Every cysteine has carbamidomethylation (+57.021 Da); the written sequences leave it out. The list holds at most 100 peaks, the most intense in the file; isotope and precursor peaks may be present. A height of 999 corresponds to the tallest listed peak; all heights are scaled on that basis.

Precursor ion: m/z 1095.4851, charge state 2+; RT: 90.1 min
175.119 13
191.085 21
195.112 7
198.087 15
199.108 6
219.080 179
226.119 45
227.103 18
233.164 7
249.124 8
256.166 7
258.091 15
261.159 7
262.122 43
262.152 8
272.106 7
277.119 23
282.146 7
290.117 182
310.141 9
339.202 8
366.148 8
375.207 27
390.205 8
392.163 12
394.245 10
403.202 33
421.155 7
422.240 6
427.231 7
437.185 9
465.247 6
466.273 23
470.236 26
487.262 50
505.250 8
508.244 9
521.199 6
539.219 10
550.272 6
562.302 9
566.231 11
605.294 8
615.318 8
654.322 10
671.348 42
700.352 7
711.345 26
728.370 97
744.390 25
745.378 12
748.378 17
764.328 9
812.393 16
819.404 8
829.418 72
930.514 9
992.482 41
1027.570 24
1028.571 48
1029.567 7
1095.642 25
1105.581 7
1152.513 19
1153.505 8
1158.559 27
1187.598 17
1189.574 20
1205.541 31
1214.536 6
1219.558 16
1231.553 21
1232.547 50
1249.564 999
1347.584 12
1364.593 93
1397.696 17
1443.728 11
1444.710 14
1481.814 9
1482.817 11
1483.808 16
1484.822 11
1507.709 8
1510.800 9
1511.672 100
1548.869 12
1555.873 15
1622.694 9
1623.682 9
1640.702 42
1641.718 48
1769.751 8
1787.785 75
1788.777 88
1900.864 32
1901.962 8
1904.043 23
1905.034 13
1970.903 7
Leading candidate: M[+15.9949]AAIFEFDPCYTGPP[+15.9949]AQSR
Certainty: 35%
Next best: M[+15.9949]AAIFEFDPCYTGP[+15.9949]PAQSR [35%]; none of these [30%]
Observed mass: 2188.956 Da
Matched peaks (first sequence): y1 at 175.12, a2 at 191.09, b2 at 219.08, b3-CH4SO at 226.12, int(IF-CO) at 233.16, int(FE-CO) at 249.12, int(AAI) at 256.17, int(PC) at 258.09, int(IF) at 261.16, a3 at 262.12, y2 at 262.15, b3-H2O at 272.11, int(FE) at 277.12, int(PP[+15.9949]A) at 282.15, b3 at 290.12, b4-CH4SO at 339.20, a4 at 375.21, int(IFE) at 390.21, b4 at 403.20, int(PCY) at 421.16, int(FEFD) at 539.22, b5 at 550.27, b6-CH4SO at 615.32, y6-NH3 at 654.32, y6 at 671.35, y7-NH3 at 711.35, y7 at 728.37, y8-NH3 at 812.39, y8 at 829.42, y9 at 992.48, y10 at 1152.51, y11-H2O at 1231.55, y11-NH3 at 1232.55, y11 at 1249.56, y12 at 1364.59, y13 at 1511.67, y14-H2O at 1622.69, y14 at 1640.70, y14 isotope at 1641.72, y15-H2O at 1769.75, y15 at 1787.79, y15 isotope at 1788.78, y16 at 1900.86

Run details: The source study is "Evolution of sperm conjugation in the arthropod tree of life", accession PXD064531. Sample conditions: organism: Cuerna striata; material: spermatostyles (pooled from several males); extract: SDS-PAGE gel slice, in-gel tryptic digest; fraction: gel slice 2. Digestion of the proteins employed trypsin. Analysis was carried out on Orbitrap Fusion Lumos.